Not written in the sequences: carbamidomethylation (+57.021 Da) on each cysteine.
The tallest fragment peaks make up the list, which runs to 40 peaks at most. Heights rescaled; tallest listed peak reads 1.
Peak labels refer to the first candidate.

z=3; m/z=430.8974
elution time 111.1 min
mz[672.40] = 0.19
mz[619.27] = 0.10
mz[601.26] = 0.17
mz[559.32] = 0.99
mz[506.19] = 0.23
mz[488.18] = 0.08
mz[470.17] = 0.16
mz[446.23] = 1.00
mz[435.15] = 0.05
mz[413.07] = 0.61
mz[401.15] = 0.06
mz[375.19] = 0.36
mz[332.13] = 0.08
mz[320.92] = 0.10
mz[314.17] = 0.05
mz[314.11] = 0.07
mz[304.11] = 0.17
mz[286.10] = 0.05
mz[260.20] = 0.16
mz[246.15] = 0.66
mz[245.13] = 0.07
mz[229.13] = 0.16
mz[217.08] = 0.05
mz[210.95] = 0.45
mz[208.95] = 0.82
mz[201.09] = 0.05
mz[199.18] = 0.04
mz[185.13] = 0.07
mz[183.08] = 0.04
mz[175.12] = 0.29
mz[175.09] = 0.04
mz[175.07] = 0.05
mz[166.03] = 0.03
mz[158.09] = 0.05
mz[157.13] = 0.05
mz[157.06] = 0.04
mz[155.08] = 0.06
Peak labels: b(2)-H2O = 157.06; internal AL-CO = 157.13; y(1)-NH3 = 158.09; b(2) = 175.07; y(1) = 175.12; internal AE-H2O = 183.08; internal AL = 185.13; internal AE = 201.09; internal SE = 217.08; y(2)-NH3 = 229.13; y(2) = 246.15; b(3)-H2O = 286.10; b(3) = 304.11; internal EMA-H2O = 314.11; internal LAE = 314.17; internal EMA = 332.13; y(3) = 375.19; b(4) = 435.15; y(4) = 446.23; b(5)-H2O = 488.18; b(5) = 506.19; y(5) = 559.32; b(6)-H2O = 601.26; b(6) = 619.27; y(6) = 672.40
Top candidate: SSEMALILAEAR (99%)
Modifications: none
Formula: C54H95N15O19S
Intensity explained: 66%
Bond coverage: 10 of 11
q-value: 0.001
Measured neutral mass: 1289.670 Da
Order not fixed by the main ion series: none

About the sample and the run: Digestion: trypsin. Analysis was carried out on Q Exactive.